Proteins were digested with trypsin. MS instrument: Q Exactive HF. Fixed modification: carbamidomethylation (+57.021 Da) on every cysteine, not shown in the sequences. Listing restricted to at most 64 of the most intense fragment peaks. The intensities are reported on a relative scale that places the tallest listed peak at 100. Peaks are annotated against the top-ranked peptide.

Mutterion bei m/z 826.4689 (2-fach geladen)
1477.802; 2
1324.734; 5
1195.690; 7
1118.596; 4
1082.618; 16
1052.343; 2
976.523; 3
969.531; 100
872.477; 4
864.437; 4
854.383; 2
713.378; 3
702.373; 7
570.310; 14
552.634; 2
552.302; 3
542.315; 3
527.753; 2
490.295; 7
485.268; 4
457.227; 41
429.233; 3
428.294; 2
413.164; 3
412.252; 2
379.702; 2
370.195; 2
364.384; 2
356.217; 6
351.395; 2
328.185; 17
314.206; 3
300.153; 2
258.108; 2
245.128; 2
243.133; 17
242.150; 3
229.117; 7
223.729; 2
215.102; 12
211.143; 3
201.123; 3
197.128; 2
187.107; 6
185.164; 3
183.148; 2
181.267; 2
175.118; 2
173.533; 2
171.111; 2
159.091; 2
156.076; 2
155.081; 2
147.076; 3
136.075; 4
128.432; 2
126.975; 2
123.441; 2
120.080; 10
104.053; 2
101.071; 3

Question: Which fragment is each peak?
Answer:
- internal PG, 155.081
- internal GL, 171.111
- y1, 175.118
- internal IP-CO, 183.148
- a2, 187.107
- internal DL-CO, 201.123
- internal IP, 211.143
- b2, 215.102
- internal DL, 229.117
- internal IE, 243.133
- b3, 328.185
- internal IEI, 356.217
- a4, 429.233
- b4, 457.227
- y9++, 485.268
- y4, 490.295
- a5, 542.315
- b5-H2O, 552.302
- b5, 570.310
- y6, 702.373
- y8, 872.477
- y9, 969.531
- y10, 1082.618
- y11, 1195.690
- y12, 1324.734
- b14, 1477.802

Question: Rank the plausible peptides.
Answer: DVIEIIPGLPDLTTR [99%]